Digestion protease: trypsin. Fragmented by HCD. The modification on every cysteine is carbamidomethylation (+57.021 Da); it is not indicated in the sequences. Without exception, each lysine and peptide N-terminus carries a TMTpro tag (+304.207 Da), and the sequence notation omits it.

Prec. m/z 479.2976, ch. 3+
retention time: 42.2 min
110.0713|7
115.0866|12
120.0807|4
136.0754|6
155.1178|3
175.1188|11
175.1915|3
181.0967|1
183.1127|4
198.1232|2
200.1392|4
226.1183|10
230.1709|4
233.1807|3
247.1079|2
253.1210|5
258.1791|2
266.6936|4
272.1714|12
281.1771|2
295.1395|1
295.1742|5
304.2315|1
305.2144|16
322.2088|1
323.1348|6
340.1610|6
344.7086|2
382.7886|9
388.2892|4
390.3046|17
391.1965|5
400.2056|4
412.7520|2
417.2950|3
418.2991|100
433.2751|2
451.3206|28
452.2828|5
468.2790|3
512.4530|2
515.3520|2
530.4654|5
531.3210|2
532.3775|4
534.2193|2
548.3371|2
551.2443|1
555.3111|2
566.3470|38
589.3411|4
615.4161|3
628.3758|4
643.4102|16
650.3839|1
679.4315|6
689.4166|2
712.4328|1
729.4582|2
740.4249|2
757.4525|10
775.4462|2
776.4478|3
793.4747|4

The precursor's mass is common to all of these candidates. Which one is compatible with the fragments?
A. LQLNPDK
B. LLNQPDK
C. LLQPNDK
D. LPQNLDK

The peptide is LPQNLDK (D). The matched b and y ions number 3 for A, 3 for B, 3 for C and 8 for D.

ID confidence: almost certain, 99%
Fragment annotation:
| m/z | ion |
|---|---|
| 198.1232 | internal-PQ-CO |
| 226.1183 | internal-PQ |
| 305.2144 | intact tag |
| 340.1610 | internal-PQN |
| 390.3046 | a1+ |
| 418.2991 | b1+ |
| 451.3206 | y1+ |
| 515.3520 | b2+ |
| 548.3371 | y2-H2O+ |
| 566.3470 | y2+ |
| 615.4161 | a3+ |
| 643.4102 | b3+ |
| 679.4315 | y3+ |
| 729.4582 | a4+ |
| 740.4249 | b4-NH3+ |
| 757.4525 | b4+ |
| 776.4478 | y4-NH3+ |
| 793.4747 | y4+ |